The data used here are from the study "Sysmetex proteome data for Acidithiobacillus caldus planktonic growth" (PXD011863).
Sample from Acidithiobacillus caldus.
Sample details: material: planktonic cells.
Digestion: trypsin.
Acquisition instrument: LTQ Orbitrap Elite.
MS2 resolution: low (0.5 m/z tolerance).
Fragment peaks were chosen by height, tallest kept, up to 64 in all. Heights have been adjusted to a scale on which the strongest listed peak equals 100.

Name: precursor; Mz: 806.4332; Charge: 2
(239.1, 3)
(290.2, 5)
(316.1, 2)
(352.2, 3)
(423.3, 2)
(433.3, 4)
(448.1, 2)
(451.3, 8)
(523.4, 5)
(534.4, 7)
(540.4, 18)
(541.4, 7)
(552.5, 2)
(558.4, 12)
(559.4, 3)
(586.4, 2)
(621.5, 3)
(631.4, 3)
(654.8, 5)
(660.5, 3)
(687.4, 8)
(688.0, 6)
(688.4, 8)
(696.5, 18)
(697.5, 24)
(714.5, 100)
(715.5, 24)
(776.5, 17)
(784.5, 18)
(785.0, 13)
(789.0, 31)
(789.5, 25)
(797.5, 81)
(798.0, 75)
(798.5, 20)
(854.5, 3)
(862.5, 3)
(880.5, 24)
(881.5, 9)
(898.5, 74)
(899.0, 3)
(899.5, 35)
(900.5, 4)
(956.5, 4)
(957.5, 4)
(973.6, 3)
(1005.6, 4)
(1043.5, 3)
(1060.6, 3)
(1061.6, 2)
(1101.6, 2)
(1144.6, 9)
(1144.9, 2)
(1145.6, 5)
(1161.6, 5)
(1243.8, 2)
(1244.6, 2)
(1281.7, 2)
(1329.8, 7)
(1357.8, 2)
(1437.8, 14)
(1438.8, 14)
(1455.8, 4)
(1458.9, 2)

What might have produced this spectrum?
HTLVTSGSDQAALRR 99%

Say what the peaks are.
239.1 (b2), 352.2 (b3), 423.3 (a4), 433.3 (b4-H2O), 451.3 (b4), 534.4 (b5-H2O), 540.4 (b11-H2O 2+), 552.5 (b5), 586.4 (y5), 621.5 (b6-H2O), 687.4 (y13 2+), 696.5 (b7 or y6-H2O), 697.5 (y6-NH3), 714.5 (y6), 715.5 (y6 M+1), 797.5 (precursor-H2O 2+), 880.5 (b9-H2O), 881.5 (b9-H2O M+1), 898.5 (b9), 956.5 (y9-NH3), 973.6 (y9), 1043.5 (y10-NH3), 1060.6 (y10), 1061.6 (y10 M+1), 1144.6 (y11-NH3), 1161.6 (y11), 1243.8 (y12-NH3), 1281.7 (b13), 1437.8 (b14), 1438.8 (b14 M+1)

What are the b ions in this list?
b2, b3, b4, b5, b9, b13 and b14.

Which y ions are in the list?
y5, y6, y9, y10, y11 and y13.

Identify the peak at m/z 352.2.
At m/z 352.2 the ion is b3, which denotes the first 3 residues (HTL), charge 1+.